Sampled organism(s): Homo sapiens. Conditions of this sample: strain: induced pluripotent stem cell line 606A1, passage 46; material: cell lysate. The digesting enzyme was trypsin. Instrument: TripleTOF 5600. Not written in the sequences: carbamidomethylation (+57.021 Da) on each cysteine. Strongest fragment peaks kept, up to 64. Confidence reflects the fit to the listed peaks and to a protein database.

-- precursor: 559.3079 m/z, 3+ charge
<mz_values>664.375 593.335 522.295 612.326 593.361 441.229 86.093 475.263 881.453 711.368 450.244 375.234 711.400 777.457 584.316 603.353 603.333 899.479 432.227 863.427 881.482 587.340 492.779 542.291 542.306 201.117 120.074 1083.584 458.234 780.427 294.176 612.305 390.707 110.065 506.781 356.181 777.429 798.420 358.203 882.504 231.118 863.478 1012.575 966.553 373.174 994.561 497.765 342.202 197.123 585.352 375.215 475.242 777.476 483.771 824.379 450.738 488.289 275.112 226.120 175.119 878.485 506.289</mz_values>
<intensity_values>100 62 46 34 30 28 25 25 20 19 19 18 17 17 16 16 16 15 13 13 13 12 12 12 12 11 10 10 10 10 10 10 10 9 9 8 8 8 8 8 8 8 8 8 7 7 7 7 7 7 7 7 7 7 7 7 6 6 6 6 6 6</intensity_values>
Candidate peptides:
- [Gln->pyro-Glu]-QLLHHVSTLAAFTVR (99%)
Mods: cyclisation to pyroglutamate on the N-terminus
Backbone bonds with an ion: 10 of 14
From protein: Cytochrome P450 2S1 (CYP2S1, Q96SQ9)
Species: Homo sapiens
Precursor neutral mass: 1674.902 Da
Order not shown by the fragments: Q1-H4, T13-V14
Identified fragments: 175.12 y1, 358.20 y3-NH3, 375.23 y3, 390.71 b7-H2O^2+, 441.23 b8-H2O^2+, 450.24 b8^2+, 458.23 b4-NH3, 475.26 b4, 506.78 b9^2+, 522.30 y4, 542.31 b10^2+, 593.34 y5, 612.33 b5, 664.38 y6, 711.40 b6, 777.46 y7, 780.43 b7-H2O, 798.42 b7, 881.45 b8-H2O, 899.48 b8, 994.56 b9-H2O, 1012.58 b9, 1083.58 b10